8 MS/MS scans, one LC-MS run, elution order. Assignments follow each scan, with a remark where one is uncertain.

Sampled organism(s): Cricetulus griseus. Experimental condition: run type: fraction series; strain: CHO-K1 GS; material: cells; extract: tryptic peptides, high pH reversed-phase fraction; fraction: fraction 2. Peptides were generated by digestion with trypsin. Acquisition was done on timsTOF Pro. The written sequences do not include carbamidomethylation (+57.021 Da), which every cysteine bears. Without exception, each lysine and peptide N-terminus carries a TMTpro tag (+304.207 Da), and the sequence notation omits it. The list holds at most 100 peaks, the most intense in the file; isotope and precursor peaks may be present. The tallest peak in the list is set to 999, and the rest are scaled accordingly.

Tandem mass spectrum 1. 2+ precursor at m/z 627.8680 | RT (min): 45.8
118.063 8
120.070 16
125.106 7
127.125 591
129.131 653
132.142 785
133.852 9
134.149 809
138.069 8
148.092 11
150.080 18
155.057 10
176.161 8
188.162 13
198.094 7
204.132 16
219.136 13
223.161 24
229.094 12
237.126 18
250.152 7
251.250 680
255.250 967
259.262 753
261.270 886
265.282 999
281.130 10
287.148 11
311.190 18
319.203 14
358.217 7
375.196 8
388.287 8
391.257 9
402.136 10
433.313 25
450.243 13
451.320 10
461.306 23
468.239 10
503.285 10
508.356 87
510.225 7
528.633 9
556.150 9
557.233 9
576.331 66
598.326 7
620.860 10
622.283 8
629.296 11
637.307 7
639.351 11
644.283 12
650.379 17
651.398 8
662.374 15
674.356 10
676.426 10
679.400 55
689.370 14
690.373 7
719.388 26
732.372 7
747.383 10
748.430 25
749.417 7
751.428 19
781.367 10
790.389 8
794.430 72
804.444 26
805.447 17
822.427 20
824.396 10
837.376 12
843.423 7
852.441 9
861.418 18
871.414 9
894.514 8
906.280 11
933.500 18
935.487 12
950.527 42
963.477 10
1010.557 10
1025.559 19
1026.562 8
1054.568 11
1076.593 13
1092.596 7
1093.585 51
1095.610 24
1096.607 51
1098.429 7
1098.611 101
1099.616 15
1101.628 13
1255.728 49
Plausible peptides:
* GVDGNGK - 80%
Measured neutral mass: 1253.721 Da
Peak identities: 127.13 is reporter ion; 129.13 is reporter ion; 132.14 is reporter ion; 134.15 is reporter ion; 433.31 is a2; 451.32 is y1; 461.31 is b2; 576.33 is b3; 662.37 is y4-NH3; 679.40 is y4; 747.38 is b5; 794.43 is y5

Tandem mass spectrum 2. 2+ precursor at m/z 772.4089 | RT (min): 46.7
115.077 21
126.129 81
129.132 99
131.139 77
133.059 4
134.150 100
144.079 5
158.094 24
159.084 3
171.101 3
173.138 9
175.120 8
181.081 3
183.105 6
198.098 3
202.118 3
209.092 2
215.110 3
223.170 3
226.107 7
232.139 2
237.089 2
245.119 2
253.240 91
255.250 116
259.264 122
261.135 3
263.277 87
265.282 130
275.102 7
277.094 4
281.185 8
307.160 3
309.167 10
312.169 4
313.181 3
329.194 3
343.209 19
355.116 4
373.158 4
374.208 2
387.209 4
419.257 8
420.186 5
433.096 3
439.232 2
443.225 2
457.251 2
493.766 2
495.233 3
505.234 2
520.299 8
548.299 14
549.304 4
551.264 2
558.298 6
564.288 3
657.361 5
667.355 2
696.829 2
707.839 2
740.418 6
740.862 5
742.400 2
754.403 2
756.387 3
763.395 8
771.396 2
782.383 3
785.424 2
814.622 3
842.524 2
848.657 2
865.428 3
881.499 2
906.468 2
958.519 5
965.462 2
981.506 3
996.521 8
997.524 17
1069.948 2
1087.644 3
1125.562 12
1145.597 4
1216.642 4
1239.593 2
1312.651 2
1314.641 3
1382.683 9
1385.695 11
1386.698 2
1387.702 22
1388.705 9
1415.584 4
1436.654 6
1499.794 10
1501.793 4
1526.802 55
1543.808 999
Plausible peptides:
* NEPQNVTGAPGR - 60%
Measured neutral mass: 1542.803 Da
Peak identities: 126.13 is reporter ion; 129.13 is reporter ion; 131.14 is reporter ion; 134.15 is reporter ion; 158.09 is y1-NH3; 175.12 is y1; 215.11 is y2-NH3; 232.14 is y2; 312.17 is y3-NH3; 329.19 is y3; 419.26 is b1; 457.25 is y5; 520.30 is a2; 548.30 is b2; 549.30 is b2 13C; 558.30 is y6; 657.36 is y7; 756.39 is b4-NH3; 763.40 is prec-H2O^2+; 996.52 is y10; 1125.56 is y11; 1543.81 is prec

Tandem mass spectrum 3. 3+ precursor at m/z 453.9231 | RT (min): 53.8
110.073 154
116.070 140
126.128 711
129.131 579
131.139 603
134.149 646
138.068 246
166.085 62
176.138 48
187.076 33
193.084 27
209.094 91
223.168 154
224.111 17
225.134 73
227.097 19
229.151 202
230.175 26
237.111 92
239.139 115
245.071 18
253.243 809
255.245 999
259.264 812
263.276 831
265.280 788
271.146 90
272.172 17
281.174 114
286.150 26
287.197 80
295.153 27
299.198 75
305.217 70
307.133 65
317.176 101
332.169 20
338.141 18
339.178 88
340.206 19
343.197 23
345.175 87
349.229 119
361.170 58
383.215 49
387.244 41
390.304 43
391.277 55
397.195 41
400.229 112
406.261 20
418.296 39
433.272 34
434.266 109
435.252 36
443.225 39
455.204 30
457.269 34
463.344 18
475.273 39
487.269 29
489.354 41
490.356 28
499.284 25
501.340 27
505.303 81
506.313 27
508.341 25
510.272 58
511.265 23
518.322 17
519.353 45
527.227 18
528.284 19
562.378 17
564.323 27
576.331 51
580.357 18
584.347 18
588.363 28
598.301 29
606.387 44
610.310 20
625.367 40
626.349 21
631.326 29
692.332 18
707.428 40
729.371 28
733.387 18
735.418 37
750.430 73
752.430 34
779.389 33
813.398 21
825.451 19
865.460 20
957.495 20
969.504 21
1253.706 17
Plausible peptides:
* LTSEPQPQR - 90%
Molecular formula: C52[13C]7H99N15[15N]2O19 | Measured neutral mass: 1358.747 Da | Order not shown by the fragments: P7-R9
Peak identities: 126.13 is reporter ion; 129.13 is reporter ion; 131.14 is reporter ion; 134.15 is reporter ion; 286.15 is y2-NH3; 390.30 is a1; 400.23 is y3; 418.30 is b1; 501.34 is b2-H2O; 511.27 is y4-NH3; 519.35 is b2; 528.28 is y4; 588.36 is b3-H2O; 606.39 is b3; 707.43 is a4; 735.42 is b4

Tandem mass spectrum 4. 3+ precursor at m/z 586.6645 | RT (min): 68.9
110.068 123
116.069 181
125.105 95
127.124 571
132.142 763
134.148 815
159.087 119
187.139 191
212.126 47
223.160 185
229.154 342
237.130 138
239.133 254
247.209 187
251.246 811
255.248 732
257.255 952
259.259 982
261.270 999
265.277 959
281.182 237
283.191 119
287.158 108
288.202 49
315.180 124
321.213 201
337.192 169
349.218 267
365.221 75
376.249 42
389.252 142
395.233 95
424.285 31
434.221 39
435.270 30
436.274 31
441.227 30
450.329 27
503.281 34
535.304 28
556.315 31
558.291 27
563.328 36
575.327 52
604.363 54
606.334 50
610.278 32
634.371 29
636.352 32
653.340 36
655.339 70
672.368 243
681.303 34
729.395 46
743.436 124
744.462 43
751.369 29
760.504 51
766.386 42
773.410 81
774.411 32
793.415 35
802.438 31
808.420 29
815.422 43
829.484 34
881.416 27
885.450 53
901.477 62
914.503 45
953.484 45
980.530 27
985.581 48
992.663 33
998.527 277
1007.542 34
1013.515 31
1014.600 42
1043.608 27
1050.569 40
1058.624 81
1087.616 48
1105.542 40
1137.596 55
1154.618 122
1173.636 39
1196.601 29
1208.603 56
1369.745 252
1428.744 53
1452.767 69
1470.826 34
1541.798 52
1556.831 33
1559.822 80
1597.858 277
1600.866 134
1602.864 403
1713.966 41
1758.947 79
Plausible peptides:
* ALDRPQTPADTIR - 90%
Molecular formula: C69[13C]7H129N21[15N]2O24 | Measured neutral mass: 1756.972 Da | Order not shown by the fragments: L2-D3, P8-D10, I12-R13
Peak identities: 127.12 is reporter ion; 132.14 is reporter ion; 134.15 is reporter ion; 288.20 is y2; 376.25 is b1; 389.25 is y3; 535.30 is b7-NH3^2+; 558.29 is y5-NH3; 604.36 is b3; 655.34 is y6-NH3; 672.37 is y6; 743.44 is b4-NH3; 773.41 is y7; 774.41 is y7 13C; 901.48 is y8; 980.53 is y9-H2O; 985.58 is b6; 998.53 is y9; 1137.60 is y10-NH3; 1154.62 is y10; 1369.75 is b10; 1452.77 is b11-H2O

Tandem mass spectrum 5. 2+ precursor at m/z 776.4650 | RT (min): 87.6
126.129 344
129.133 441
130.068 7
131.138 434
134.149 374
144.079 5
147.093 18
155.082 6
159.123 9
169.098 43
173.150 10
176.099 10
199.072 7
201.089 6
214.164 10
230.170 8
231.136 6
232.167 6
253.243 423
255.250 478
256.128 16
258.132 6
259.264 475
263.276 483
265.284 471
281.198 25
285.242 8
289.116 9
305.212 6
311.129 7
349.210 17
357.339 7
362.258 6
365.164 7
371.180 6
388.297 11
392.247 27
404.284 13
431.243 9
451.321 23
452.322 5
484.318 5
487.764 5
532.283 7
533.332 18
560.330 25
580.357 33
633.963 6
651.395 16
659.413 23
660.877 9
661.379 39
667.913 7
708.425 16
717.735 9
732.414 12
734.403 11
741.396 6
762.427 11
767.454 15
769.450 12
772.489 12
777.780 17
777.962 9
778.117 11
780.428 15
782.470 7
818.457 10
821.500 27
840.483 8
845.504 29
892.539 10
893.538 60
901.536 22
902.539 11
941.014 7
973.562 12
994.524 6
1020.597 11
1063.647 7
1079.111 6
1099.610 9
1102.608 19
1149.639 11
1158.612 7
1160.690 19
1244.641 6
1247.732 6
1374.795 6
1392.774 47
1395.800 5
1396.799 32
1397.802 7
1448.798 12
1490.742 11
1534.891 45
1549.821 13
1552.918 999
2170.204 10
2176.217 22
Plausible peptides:
* SPAVLEAEK - 90%
Molecular formula: C57[13C]14H120N12[15N]4O21 | Measured neutral mass: 1550.915 Da | Order not shown by the fragments: none
Peak identities: 126.13 is reporter ion; 129.13 is reporter ion; 131.14 is reporter ion; 134.15 is reporter ion; 392.25 is b1; 451.32 is y1; 452.32 is y1 13C; 560.33 is b3; 580.36 is y2; 651.40 is y3; 659.41 is b4; 762.43 is y4-H2O; 767.45 is prec-H2O^2+; 772.49 is b5; 780.43 is y4; 893.54 is y5; 901.54 is b6; 902.54 is b6 13C; 1063.65 is y7; 1160.69 is y8

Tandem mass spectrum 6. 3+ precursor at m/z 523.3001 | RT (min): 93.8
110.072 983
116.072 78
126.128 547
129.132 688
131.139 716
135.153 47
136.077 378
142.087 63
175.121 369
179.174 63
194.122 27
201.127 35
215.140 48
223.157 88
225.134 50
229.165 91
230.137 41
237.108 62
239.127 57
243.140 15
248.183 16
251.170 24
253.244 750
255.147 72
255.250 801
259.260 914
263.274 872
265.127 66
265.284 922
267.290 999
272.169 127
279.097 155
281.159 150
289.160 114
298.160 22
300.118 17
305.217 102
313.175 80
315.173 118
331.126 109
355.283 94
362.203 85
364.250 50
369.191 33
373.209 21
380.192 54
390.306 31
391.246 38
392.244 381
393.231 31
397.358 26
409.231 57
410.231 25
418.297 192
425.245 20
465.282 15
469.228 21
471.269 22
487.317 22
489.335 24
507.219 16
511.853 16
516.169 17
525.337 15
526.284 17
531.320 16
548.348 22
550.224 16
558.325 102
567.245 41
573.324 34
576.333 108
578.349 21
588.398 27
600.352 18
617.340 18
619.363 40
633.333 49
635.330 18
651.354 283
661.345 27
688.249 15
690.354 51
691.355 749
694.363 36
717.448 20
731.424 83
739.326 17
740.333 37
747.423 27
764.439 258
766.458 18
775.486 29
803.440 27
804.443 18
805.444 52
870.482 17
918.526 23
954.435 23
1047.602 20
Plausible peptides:
* SPSDILEIHPR - 99%
Molecular formula: C63[13C]7H115N17[15N]2O21 | Measured neutral mass: 1566.878 Da | Order not shown by the fragments: P2-S3, E7-I8
Peak identities: 110.07 is imm. H; 126.13 is reporter ion; 129.13 is reporter ion; 131.14 is reporter ion; 135.15 is reporter ion; 175.12 is y1; 255.15 is y2-NH3; 272.17 is y2; 300.12 is PSD internal; 364.25 is a1; 380.19 is EIH internal; 392.24 is b1; 409.23 is y3; 410.23 is y3 13C; 526.28 is PSDIL internal; 558.33 is b3-H2O; 576.33 is b3; 633.33 is y5-H2O; 651.35 is y5; 691.36 is b4; 747.42 is y6-NH3; 764.44 is y6

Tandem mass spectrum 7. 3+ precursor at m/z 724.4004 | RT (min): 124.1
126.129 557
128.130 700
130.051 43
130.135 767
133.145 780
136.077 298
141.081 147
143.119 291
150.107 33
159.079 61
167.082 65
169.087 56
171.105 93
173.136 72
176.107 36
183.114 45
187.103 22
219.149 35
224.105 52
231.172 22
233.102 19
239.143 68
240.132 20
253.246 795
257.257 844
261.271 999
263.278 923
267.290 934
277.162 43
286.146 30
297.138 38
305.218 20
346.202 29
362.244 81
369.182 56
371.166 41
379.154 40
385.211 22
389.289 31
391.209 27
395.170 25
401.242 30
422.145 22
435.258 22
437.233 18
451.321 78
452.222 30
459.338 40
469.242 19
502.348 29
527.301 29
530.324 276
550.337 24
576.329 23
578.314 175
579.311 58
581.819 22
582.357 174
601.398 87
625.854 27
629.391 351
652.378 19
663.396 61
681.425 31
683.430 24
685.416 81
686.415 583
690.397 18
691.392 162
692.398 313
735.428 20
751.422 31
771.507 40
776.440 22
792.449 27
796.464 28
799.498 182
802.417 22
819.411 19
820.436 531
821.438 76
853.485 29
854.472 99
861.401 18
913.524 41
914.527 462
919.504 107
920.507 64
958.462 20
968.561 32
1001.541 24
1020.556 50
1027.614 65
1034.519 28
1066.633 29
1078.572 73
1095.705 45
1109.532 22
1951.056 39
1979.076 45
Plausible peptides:
* EGSLEVTGQLGDVMK - 90%
Molecular formula: C81[13C]14H161N19[15N]4O31S | Measured neutral mass: 2170.179 Da | Order not shown by the fragments: E1-S3, G8-L10
Peak identities: 126.13 is reporter ion; 128.13 is reporter ion; 130.14 is reporter ion; 133.15 is reporter ion; 451.32 is y1; 576.33 is y8^2+; 578.31 is b3; 582.36 is y2; 681.43 is y3; 691.39 is b4; 792.45 is a5; 796.46 is y4; 802.42 is b5-H2O; 820.44 is b5; 821.44 is b5 13C; 853.49 is y5; 919.50 is b6; 920.51 is b6 13C; 1020.56 is b7

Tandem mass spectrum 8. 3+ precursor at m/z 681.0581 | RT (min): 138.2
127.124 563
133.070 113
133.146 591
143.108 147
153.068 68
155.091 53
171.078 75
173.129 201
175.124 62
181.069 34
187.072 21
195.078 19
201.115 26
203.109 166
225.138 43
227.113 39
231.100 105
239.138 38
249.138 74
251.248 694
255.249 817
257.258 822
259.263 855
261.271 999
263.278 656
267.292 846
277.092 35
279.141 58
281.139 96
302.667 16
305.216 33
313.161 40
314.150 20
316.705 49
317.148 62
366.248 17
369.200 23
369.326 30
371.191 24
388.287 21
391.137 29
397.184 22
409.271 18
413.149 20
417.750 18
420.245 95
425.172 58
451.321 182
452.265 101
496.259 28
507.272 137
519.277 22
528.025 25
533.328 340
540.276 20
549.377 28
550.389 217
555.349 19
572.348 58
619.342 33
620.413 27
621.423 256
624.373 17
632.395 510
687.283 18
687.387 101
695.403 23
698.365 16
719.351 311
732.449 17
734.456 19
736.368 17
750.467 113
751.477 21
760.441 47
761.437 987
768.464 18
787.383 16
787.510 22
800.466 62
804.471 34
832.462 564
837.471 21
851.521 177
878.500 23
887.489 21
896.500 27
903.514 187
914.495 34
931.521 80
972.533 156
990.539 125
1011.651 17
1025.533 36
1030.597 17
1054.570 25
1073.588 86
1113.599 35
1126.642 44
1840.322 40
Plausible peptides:
* DLVEAASTVTEAVK - 99%
Molecular formula: C77[13C]14H155N17[15N]4O30 | Measured neutral mass: 2040.152 Da | Order not shown by the fragments: T8-V9
Peak identities: 127.12 is reporter ion; 133.15 is reporter ion; 305.22 is whole tag; 371.19 is VEAA internal; 417.75 is y5-NH3^2+; 420.25 is b1; 451.32 is y1; 533.33 is b2; 550.39 is y2; 621.42 is y3; 632.40 is b3; 732.45 is y4-H2O; 750.47 is y4; 751.48 is y4 13C; 761.44 is b4; 832.46 is b5; 851.52 is y5; 903.51 is b6; 972.53 is b7-H2O; 990.54 is b7; 1073.59 is b8-H2O
Likely co-fragmented peptide: SDPDLVAQNIDAVLNR (3+, m/z 682.04): 507.27 is b2; 572.35 is y5; 719.35 is b4; 800.47 is y7; 1113.60 is y10